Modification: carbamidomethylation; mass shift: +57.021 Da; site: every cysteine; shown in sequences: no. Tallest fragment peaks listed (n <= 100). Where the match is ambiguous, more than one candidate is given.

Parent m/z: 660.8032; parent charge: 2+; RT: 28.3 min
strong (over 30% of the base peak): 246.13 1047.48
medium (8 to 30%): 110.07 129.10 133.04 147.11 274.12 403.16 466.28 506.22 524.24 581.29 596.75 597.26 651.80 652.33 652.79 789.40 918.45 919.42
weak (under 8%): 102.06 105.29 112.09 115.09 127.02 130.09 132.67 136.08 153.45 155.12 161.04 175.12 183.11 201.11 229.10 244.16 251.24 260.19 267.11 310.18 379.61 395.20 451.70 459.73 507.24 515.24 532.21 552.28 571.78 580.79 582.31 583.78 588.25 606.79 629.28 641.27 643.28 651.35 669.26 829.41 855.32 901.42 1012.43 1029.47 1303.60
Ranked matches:
1) CIEEHADRYK (99%)
Modified residues: only the fixed ones
Elemental formula: C55H85N17O19S
Protein's organism: Homo sapiens
Measured neutral mass: 1319.592 Da
Fragment annotation:
y1	147.11
y2	310.18
y3	466.28
y4	581.29
y5	652.33
y6	789.40
y6^2	395.20
y7	918.45
y7^2	459.73
y8	1047.48
y8^2	524.24
y9^2	580.79
b2	274.12
b3	403.16
b4	532.21
b5	669.26
b7	855.32
b8^2	506.22
y1-H2O	129.10
y1-NH3	130.09
y7-NH3	901.42
y8-H2O	1029.47
y8-H2O^2	515.24
y9-H2O^2	571.78
a1	133.04
a2	246.13
a5	641.27
precursor-H2O^2	651.80
internal EH	267.11
Imm-E	102.06
Imm-H	110.07
Imm-R-NH3	112.09
Imm-Y	136.08

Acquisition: Taxonomy: Homo sapiens. The sample: material: cells; extract: HLA class I bound peptides (immunoprecipitation); fraction: SCX fraction 2. Peptides were fragmented with HCD.